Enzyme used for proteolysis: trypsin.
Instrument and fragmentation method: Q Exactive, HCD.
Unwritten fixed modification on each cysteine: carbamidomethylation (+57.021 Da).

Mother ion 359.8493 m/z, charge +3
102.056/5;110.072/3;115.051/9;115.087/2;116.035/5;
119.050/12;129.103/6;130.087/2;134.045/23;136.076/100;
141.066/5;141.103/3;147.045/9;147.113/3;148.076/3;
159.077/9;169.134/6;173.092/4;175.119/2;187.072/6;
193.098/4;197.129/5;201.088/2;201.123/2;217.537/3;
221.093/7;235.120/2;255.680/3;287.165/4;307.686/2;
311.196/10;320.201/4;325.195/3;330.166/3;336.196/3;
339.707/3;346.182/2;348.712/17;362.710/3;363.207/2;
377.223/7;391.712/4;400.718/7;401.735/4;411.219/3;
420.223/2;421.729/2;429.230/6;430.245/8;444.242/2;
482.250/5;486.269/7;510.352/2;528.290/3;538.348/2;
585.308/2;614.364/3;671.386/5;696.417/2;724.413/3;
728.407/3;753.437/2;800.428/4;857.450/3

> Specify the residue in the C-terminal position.
Aspartate, written D.

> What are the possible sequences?
YGEK(+114.04)RPVD [0.99]

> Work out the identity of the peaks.
y1 (134.045); y3 (330.166); y4 (486.269); y5 (728.407); y6 (857.450); y6++ (429.230); b2 (221.093); y1-H2O (116.035); y6-H2O++ (420.223); a2 (193.098); int. GE-CO (159.077); int. PV-CO (169.134); int. GE (187.072); int. PV (197.129); int. EK(+114.04)R (528.290); int. GEK(+114.04)R (585.308); immonium E (102.056); immonium Y (136.076)